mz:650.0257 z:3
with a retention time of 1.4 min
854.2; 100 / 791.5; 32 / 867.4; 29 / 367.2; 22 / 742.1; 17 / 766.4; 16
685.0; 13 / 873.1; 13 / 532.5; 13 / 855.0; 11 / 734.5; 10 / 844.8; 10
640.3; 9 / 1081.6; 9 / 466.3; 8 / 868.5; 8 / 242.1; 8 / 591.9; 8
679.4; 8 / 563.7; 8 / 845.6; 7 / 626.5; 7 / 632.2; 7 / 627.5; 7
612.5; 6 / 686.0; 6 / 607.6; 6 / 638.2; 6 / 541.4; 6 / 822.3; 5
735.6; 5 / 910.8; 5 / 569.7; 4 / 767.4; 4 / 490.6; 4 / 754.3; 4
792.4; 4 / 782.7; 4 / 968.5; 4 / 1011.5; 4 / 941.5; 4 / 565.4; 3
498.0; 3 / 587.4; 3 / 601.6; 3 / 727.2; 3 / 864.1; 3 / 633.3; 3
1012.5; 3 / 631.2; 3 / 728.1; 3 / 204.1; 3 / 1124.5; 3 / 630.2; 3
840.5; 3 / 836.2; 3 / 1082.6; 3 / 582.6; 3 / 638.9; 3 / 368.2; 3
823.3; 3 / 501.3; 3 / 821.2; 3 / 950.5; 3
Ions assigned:
- 204.1: y2
- 367.2: y3
- 466.3: y4
- 565.4: y5
- 679.4: y6
- 766.4: y7
- 867.4: y8
- 854.2: y16²⁺
- 242.1: b3
- 754.3: b8
- 968.5: b10
- 591.9: b12²⁺
- 742.1: b15²⁺
- 791.5: b16²⁺
- 873.1: b17²⁺
- 950.5: b10-H2O
- 532.5: b11-H2O²⁺ or y10-H2O²⁺
- 1081.6: b11 or y10
- 368.2: y3 isotope
- 767.4: y7 isotope
- 868.5: y8 isotope
Best match: GAIPTQSVLTITSNVVYGK
Certainty: confident, 99%
PTMs: none
Molecular formula: C87H146N22O28
Intensity explained: 59%
Bonds covered: 10 of 18
Residues whose order the peaks leave open: G1-I3, P4-V8, L9-T10, G18-K19

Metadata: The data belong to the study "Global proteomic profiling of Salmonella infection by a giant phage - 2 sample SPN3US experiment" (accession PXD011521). Cells pelleted and boiled in SDS buffer; SDS-PAGE with six gel slices per lane; TCEP reduction, iodoacetamide alkylation, trypsin digestion; label-free HPLC-ESI-MS/MS on an LTQ Orbitrap Velos Pro. The digestion used trypsin. Data were collected on LTQ Orbitrap Velos. Low-resolution MS/MS; allow 0.5 m/z on fragment masses.